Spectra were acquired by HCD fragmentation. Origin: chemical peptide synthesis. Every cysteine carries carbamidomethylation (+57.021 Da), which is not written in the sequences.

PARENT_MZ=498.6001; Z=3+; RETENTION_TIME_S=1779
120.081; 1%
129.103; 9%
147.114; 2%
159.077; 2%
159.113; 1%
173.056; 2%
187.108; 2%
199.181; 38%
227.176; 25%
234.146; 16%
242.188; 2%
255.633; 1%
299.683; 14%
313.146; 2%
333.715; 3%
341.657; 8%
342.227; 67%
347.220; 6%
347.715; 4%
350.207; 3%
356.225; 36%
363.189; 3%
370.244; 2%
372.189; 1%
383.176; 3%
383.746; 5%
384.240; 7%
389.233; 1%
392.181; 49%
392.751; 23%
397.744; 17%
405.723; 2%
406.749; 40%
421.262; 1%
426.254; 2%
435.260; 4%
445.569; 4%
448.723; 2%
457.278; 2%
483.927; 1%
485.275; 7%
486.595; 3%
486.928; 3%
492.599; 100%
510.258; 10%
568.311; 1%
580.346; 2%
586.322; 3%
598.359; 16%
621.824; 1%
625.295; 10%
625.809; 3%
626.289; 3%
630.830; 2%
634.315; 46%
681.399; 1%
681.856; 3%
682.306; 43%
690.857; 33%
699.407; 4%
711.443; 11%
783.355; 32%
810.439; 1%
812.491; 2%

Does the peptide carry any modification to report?
Nope.

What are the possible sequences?
ILKQDLTGDFESK
Confidence: 99%
Close rivals: none

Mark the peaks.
{"120.081": "imm(F)", "129.103": "y1-H2O", "147.114": "y1", "159.077": "internal TG", "173.056": "internal GD", "199.181": "a2", "227.176": "b2", "234.146": "y2", "242.188": "internal LK", "255.633": "y4 2+", "299.683": "b5 2+", "313.146": "y5 2+", "341.657": "y6 2+", "347.220": "b6-H2O 2+", "347.715": "b6-NH3 2+", "356.225": "b6 2+", "363.189": "y3", "370.244": "internal LKQ", "372.189": "internal KQD", "383.176": "y7-H2O 2+", "392.181": "y7 2+", "397.744": "b7-H2O 2+", "406.749": "b7 2+", "426.254": "b8-H2O 2+", "435.260": "b8 2+", "448.723": "y8 2+", "485.275": "internal LKQD", "492.599": "parent-H2O 3+", "510.258": "y4", "580.346": "b5-H2O", "598.359": "b5", "621.824": "b11-H2O 2+", "630.830": "b11 2+", "634.315": "y11 2+", "681.856": "y12-H2O 2+", "682.306": "y6", "690.857": "y12 2+", "711.443": "b6", "783.355": "y7", "812.491": "b7"}

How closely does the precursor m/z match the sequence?
The mass error is +0.8 ppm, as the calculated m/z is 498.5997.

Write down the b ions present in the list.
b2, b5, b6, b7, b8 and b11.